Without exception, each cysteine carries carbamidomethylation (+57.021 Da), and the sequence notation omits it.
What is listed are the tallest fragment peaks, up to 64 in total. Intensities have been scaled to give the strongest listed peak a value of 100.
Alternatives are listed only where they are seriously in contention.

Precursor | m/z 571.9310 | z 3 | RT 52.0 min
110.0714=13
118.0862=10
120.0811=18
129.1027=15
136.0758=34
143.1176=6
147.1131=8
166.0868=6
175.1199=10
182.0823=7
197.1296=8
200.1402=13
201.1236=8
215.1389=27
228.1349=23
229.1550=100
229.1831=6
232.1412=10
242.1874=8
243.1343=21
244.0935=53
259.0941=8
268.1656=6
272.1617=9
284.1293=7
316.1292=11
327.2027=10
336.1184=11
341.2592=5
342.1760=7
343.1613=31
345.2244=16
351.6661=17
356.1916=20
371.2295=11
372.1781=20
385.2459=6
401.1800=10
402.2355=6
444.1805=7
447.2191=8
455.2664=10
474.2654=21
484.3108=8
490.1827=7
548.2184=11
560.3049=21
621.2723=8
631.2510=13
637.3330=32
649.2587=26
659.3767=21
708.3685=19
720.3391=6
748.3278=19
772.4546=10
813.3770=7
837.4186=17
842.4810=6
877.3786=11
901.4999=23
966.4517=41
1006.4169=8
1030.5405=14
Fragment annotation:
y1 175.1199
y2 232.1412
y3 345.2244
y4 474.2654
y5 637.3330
y6 708.3685
y7 837.4186
y8 966.4517
b3 401.1800
b4 548.2184
b5 649.2587
b6 748.3278
b7 877.3786
b8 1006.4169
b5-H2O 631.2510
b5-H2O++ 316.1292
b7-CH4SO 813.3770
a5 621.2723
a6 720.3391
imm. Y 136.0758
Best candidate: REDM[+15.9949]TVEEAYELGR
Confidence: 99%
Lower-ranked matches: none
Modifications: oxidation on M4 | Formula: C70H112N20O28S | Theoretical neutral mass: 1712.7676 Da | Mass error: +2.1 ppm | Intensity explained: 33% | Bond coverage: 11 of 13 | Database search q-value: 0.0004 | Peptide ends: one end was not made by the enzyme

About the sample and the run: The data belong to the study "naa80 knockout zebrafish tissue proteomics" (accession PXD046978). Organism(s): Danio rerio. Zebrafish carrying CRISPR knockout alleles of naa80, the actin N-terminal acetyltransferase, were used to test whether Naa80 acetylates actins in vivo. Skeletal muscle, heart and gut from wild-type, heterozygous and homozygous (two allele) adult fish were analysed by shotgun proteomics to read actin N-terminal acetylation status. Conditions of this sample: material: gut; genotype: wild type. The protein sample was treated with trypsin for digestion. Instrument and fragmentation method: Orbitrap Exploris 480, HCD.